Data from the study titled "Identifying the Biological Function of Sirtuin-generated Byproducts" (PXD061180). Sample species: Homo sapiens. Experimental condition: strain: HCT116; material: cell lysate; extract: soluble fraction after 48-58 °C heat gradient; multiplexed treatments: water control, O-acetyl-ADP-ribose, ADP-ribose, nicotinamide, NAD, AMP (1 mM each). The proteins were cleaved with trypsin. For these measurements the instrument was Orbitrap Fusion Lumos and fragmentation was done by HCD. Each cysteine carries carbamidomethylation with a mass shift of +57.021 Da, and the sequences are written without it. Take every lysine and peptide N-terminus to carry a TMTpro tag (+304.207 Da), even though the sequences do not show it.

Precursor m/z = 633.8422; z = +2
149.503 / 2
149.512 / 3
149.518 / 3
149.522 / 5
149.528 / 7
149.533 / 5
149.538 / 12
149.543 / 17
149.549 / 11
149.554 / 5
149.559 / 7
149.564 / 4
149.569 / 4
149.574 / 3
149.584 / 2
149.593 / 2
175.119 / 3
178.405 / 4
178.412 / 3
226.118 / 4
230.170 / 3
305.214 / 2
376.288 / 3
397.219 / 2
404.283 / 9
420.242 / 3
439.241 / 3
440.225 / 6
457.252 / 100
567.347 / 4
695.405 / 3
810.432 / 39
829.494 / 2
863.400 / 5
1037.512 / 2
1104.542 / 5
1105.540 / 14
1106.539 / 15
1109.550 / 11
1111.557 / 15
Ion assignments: y1 = 175.119, y4 = 457.252, y7 = 863.400, b1 = 404.283, b2 = 567.347, b3 = 695.405, b4 = 810.432, y4-H2O = 439.241, y4-NH3 = 440.225, a1 = 376.288, int PQ = 226.118, tag ion = 305.214
Call: VYQDPQGR
Certainty: 95%
PTMs: only the fixed ones
Elemental formula: C49[13C]7H88N14[15N]2O17
Mass error: +0.8 ppm
Share of listed intensity explained: 52%
Cleavages seen: 5 of 7
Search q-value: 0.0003
Protein's organism: Homo sapiens
Observed mass: 1265.670 Da
Peptide ends: one end was not made by the enzyme
Order not shown by the fragments: P5-G7